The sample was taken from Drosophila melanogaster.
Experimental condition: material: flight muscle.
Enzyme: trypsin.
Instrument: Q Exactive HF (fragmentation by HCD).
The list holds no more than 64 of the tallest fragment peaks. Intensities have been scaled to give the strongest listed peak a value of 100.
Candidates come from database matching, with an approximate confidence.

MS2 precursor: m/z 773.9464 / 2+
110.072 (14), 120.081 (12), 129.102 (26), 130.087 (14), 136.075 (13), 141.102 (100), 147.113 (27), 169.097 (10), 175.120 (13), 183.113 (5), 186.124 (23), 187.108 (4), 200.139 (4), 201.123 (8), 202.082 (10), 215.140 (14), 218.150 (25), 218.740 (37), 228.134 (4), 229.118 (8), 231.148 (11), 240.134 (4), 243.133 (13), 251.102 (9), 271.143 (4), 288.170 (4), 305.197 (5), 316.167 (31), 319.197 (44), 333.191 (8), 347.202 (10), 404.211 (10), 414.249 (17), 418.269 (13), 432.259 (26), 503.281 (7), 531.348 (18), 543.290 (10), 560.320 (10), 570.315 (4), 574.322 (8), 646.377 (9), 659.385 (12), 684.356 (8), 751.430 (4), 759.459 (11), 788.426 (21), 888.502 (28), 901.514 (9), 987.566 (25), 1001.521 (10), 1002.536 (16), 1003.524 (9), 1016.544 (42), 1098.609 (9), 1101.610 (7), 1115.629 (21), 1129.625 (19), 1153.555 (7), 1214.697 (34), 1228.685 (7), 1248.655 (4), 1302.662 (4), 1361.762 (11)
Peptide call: K[Carbamidomethyl]FVQVEIDLVTAK, probability 70%; else [Carbamidomethyl]-KFVQVEIDLVTAK, probability 15%
From protein: Tropomyosin-2 (Tm2, P09491)
Residues: 49-61
Ion assignments for the first candidate:
147.113  y1
218.150  y2
319.197  y3
418.269  y4
531.348  y5
646.377  y6
759.459  y7
888.502  y8
987.566  y9
1115.629  y10
1214.697  y11
1361.762  y12
333.191  b2
432.259  b3
560.320  b4
659.385  b5
788.426  b6
901.514  b7
1016.544  b8
1129.625  b9
1228.685  b10
129.102  y1-18
130.087  y1-17
200.139  y2-18
201.123  y2-17
1098.609  y10-17
316.167  b2-17
414.249  b3-18
543.290  b4-17
305.197  a2
215.140  int. EI-28
228.134  int. VQ
229.118  int. VE
243.133  int. EI
120.081  Imm-F